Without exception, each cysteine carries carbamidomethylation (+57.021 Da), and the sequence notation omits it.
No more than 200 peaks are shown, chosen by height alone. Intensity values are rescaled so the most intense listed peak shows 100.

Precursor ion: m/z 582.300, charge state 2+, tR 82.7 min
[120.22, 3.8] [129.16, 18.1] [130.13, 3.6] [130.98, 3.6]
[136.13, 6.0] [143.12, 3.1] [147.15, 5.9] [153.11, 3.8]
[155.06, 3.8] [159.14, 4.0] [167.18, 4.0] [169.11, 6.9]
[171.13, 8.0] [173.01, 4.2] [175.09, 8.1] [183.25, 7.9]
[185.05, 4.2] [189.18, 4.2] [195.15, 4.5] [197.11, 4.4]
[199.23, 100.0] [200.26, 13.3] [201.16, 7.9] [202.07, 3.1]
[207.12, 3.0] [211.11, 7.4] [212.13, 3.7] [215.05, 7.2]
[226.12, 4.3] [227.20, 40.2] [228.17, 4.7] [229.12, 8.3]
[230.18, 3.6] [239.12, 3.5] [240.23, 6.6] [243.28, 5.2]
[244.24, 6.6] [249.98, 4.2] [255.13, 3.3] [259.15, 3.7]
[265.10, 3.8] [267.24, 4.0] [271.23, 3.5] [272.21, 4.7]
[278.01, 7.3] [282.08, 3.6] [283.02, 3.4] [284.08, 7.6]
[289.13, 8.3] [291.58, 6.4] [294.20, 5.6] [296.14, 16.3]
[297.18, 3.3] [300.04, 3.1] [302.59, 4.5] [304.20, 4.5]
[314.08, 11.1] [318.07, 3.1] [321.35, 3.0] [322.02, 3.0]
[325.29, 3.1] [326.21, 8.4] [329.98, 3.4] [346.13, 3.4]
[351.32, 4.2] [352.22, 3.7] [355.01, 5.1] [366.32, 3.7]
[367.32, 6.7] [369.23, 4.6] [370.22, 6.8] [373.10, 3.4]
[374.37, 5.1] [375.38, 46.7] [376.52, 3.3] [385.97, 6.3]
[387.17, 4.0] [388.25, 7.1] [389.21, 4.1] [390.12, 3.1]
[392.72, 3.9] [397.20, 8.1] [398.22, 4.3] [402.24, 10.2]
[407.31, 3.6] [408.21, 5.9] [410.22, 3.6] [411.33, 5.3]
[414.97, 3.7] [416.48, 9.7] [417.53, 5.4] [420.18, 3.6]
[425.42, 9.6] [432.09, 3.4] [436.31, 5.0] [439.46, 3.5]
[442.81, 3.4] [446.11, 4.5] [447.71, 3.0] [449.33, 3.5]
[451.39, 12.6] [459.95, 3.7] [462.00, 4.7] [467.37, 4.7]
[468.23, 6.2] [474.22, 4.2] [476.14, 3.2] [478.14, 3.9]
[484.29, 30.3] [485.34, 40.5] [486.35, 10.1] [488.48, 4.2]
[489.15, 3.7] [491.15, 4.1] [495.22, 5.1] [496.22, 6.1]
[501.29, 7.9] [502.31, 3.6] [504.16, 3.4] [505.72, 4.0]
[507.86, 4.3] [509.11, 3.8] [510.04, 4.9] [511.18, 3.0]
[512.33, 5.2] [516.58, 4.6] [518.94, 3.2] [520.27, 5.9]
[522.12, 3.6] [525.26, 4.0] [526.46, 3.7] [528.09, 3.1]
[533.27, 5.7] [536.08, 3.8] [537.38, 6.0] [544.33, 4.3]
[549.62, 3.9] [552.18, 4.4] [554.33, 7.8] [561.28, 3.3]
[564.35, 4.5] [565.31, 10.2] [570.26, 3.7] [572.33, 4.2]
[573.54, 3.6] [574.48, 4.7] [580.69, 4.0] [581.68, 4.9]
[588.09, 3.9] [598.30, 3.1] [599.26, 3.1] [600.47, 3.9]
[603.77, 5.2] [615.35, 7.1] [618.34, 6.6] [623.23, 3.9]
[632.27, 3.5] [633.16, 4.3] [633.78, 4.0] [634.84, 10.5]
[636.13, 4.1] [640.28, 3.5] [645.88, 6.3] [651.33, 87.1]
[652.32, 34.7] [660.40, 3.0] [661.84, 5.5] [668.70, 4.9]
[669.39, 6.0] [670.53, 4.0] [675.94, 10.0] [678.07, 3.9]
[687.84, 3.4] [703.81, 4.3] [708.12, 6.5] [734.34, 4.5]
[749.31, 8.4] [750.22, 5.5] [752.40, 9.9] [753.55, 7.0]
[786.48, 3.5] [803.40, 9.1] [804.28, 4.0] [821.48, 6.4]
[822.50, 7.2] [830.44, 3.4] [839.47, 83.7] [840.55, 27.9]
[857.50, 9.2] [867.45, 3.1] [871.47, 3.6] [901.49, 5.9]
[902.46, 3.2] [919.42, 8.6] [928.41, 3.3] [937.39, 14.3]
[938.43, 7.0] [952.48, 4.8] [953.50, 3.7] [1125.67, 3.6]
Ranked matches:
  LLSTPS(+79.97)PVNR	secure
PTMs: phosphorylation on S6; Elemental formula: C47H83N14O18P; Monoisotopic mass: 1162.5747 Da; Matched intensity: 43%; Cleavages seen: 8 of 9; Protein match: Protein ECM21 (ECM21, P38167); Organism: Saccharomyces cerevisiae; Precursor neutral mass: 1162.585 Da
Labelled peaks: 199.23 = a2, 651.33 = y6-H3PO4, 839.47 = y8-H3PO4, 375.38 = y6²⁺, 485.34 = y4, 227.20 = b2, 652.32 = y5, 484.29 = a5, 840.55 = y8-H3PO4 isotope, 296.14 = b3-H2O, 937.39 = y8, 314.08 = b3, 486.35 = y4 isotope, 752.40 = y7-H3PO4, 857.50 = b8-H2O, 919.42 = y8-H2O, 749.31 = y6, 326.21 = y6-H3PO4²⁺, 289.13 = y2, 397.20 = b4-H2O, 175.09 = y1, 554.33 = y5-H3PO4, 388.25 = y3, 938.43 = y8 isotope, 512.33 = b5

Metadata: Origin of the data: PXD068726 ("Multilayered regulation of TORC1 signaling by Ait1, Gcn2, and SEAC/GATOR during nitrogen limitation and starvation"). Taxonomy: Saccharomyces cerevisiae. Enzyme: trypsin. Mass spectrometer: Orbitrap Fusion Lumos. The fragment scans are low resolution (about ±0.5 m/z).